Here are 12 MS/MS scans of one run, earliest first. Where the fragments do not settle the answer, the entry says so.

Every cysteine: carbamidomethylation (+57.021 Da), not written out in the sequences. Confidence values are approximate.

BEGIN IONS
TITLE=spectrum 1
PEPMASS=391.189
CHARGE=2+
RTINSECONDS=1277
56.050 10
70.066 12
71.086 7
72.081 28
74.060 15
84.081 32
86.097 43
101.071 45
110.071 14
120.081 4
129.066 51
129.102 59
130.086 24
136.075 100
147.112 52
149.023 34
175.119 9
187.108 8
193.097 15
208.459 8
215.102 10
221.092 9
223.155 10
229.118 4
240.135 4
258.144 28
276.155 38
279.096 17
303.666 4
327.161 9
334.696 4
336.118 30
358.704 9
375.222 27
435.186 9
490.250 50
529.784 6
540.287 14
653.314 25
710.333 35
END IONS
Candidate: AGYDVEK
How sure: 98%
Annotation:
imm. V	72.081
imm. K-NH3	84.081
a2	101.071
b2	129.066
y1-H2O	129.102
y1-NH3	130.086
imm. Y	136.075
y1	147.112
int(DV-CO)	187.108
int(GY-CO)	193.097
int(DV)	215.102
int(GY)	221.092
int(VE)	229.118
y2-H2O	258.144
y2	276.155
int(YD)	279.096
y5²⁺	327.161
int(GYD)	336.118
y3	375.222
int(GYDV)	435.186
y4	490.250
y5	653.314
y6	710.333

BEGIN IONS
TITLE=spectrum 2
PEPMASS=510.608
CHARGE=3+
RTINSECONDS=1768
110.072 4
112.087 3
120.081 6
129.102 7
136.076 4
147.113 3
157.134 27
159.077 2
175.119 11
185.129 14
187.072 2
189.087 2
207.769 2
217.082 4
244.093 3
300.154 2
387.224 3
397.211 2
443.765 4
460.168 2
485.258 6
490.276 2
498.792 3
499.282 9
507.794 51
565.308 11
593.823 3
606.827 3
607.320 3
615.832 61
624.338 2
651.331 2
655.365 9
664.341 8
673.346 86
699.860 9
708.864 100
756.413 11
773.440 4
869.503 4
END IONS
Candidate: unidentified

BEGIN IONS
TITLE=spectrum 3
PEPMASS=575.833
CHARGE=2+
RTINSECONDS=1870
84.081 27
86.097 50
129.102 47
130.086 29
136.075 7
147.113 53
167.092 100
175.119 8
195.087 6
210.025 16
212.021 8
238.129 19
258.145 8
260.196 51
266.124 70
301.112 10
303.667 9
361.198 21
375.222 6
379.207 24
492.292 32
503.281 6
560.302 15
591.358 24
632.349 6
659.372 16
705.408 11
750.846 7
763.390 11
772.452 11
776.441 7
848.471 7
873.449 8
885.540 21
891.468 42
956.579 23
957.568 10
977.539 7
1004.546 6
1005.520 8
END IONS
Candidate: none found

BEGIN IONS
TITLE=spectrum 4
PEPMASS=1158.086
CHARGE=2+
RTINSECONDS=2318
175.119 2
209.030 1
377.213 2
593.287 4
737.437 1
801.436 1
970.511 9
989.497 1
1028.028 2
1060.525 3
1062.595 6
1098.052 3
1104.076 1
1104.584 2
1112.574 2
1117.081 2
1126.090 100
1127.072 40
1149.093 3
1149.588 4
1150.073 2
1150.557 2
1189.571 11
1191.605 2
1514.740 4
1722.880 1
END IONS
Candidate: IM[+15.9949]DVLGRPIDEAGPIESETTR
How sure: 90%
Annotation:
y1	175.119
y3	377.213
y5	593.287
b7-CH4SO	737.437
b7	801.436
y18²⁺	970.511
y9	989.497
y19²⁺	1028.028
y10	1060.525
b10-CH4SO	1062.595
prec-CH4SO²⁺	1126.090
prec-H2O²⁺	1149.093
prec-NH3²⁺	1149.588
y11	1189.571
y14	1514.740
b16	1722.880

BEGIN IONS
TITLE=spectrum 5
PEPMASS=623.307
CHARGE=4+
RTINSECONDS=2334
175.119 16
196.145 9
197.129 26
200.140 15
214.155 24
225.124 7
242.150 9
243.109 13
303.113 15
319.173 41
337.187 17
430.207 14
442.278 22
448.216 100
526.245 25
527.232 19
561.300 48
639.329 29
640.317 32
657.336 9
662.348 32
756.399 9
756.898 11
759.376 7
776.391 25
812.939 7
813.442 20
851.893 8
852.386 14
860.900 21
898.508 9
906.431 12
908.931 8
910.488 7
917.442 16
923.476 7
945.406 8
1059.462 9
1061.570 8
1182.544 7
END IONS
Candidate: QLGMNIISAKDHGDSFNTLESGR
How sure: 99%
Annotation:
y1	175.119
int(AK)	200.140
a2	214.155
b2-NH3	225.124
b2	242.150
int(GMN)	303.113
y3	319.173
y4-H2O	430.207
y4	448.216
b5-H2O	526.245
b5-NH3	527.232
y5	561.300
b6-H2O	639.329
b6-NH3	640.317
b6	657.336
y6	662.348
y7	776.391
y16-H2O²⁺	851.893
y16-NH3²⁺	852.386
y16²⁺	860.900
y8-NH3	906.431
y17-NH3²⁺	908.931
b9-H2O	910.488
y17²⁺	917.442
y11	1182.544

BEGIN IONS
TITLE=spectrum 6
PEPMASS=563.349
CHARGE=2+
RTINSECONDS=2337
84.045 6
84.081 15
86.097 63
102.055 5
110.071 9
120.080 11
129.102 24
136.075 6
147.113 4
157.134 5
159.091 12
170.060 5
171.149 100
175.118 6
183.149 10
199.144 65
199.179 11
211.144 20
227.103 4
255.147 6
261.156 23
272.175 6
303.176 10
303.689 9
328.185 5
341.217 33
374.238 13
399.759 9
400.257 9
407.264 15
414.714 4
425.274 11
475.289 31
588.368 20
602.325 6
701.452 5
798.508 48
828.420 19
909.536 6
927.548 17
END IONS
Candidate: no peptide assigned

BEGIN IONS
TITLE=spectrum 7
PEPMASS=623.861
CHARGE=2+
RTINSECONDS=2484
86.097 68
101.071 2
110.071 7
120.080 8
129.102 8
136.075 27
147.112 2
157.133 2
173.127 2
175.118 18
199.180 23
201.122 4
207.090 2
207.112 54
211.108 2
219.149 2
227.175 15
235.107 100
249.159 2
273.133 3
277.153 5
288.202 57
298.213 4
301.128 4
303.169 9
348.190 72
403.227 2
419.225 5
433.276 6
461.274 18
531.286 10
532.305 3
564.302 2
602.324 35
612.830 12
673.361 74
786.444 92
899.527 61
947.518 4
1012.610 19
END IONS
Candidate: unknown

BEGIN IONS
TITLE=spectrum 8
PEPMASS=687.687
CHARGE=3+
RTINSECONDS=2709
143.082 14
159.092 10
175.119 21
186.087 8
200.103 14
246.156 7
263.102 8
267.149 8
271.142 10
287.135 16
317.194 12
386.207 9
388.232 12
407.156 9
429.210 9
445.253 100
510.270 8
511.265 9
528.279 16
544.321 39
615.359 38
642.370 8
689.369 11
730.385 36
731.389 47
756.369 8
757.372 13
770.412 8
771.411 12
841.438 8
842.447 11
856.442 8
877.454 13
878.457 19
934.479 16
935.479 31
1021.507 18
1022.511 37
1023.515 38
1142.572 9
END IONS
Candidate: unidentified

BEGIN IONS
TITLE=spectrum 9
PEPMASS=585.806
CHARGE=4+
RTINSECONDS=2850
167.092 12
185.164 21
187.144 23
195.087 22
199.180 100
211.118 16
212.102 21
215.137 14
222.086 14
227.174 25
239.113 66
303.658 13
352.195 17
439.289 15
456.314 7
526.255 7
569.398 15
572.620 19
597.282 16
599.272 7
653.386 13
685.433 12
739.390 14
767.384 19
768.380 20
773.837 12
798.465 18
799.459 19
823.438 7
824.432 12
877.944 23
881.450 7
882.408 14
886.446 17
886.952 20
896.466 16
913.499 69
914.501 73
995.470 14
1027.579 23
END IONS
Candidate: unknown

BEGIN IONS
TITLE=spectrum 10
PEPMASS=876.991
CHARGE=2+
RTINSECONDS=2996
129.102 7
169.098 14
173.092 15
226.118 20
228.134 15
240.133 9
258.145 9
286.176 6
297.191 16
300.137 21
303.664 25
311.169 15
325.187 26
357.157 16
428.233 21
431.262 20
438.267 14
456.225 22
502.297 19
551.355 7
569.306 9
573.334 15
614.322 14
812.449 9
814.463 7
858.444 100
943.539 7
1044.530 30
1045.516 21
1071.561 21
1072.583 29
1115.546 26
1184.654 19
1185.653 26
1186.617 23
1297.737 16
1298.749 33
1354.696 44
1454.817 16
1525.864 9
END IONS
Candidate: MPAGVLLEQLQAAGVQK
How sure: 99%
Annotation:
y1-H2O	129.102
int(PAG)	226.118
int(AGV)	228.134
y2-NH3	258.145
b3	300.137
int(PAGV)	325.187
b4	357.157
a5	428.233
y4	431.262
int(PAGVL)	438.267
b5	456.225
y5	502.297
int(PAGVLL)	551.355
b6	569.306
y6	573.334
y8	814.463
y10	1071.561
y11	1184.654
y11 iso1	1185.653
y12	1297.737

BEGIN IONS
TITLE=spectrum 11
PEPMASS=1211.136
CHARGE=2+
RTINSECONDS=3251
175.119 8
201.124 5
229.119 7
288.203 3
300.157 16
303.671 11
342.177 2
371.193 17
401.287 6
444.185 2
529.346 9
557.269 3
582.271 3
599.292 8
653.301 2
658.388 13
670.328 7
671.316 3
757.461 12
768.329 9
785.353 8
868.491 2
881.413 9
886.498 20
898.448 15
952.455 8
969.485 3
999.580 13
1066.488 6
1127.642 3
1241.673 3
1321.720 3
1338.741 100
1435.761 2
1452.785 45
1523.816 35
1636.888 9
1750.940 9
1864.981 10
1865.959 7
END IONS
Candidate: unassigned

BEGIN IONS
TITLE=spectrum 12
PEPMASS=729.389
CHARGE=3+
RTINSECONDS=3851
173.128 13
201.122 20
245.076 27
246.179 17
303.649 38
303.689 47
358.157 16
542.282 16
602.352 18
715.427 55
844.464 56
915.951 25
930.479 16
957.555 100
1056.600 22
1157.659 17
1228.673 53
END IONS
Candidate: EDILAAVEGMTVLELNELVK
How sure: 90%
Annotation:
int(TV-CO)	173.128
int(TV)	201.122
b2	245.076
y2	246.179
b3	358.157
b5	542.282
y5	602.352
y6	715.427
y7	844.464
y8	957.555
y9	1056.600
y10	1157.659

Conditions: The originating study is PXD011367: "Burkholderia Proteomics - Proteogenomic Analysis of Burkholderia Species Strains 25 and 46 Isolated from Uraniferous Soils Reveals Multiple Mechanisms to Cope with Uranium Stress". Species sampled: Burkholderia sp. H5.7(2011). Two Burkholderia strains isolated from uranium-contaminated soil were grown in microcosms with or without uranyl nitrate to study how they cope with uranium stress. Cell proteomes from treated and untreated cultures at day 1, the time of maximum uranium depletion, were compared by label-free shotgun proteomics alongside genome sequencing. The sample: strain: SRS-46; genome: SAMN08567954; material: cells; treatment: untreated (no uranium); dose: 0 µM uranium; time: 1 day; medium: 4 M medium with 0.04% yeast extract. The protease here was trypsin. Spectra were acquired on Q Exactive.